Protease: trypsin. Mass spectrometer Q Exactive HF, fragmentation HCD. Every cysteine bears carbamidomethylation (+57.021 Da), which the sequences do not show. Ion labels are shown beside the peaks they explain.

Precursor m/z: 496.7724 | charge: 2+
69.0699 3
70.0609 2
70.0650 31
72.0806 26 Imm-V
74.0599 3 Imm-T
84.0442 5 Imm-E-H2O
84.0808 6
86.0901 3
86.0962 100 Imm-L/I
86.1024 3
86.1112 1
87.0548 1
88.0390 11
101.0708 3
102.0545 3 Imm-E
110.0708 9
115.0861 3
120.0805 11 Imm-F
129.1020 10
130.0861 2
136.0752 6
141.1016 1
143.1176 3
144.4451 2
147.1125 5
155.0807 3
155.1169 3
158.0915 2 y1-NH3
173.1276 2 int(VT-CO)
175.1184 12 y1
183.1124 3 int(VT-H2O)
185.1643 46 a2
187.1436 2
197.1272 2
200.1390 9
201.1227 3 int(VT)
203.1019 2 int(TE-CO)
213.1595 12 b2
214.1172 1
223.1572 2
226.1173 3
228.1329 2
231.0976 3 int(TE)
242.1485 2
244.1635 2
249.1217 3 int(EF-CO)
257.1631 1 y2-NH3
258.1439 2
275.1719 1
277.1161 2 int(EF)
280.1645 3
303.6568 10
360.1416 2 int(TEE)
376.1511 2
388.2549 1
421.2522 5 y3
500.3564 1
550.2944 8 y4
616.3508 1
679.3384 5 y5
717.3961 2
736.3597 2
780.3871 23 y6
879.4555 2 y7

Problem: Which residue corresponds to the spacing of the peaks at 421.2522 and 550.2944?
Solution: Observed 129.0422, residue mass 129.0426, matched to glutamate (E).

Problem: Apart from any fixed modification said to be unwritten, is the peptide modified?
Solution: Negative.

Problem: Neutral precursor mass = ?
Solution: That works out to 991.530 Da: (m/z − 1.00728) × 2.

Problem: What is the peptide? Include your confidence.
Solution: IVTEEFVR
Confidence: 99%
Other contenders: none found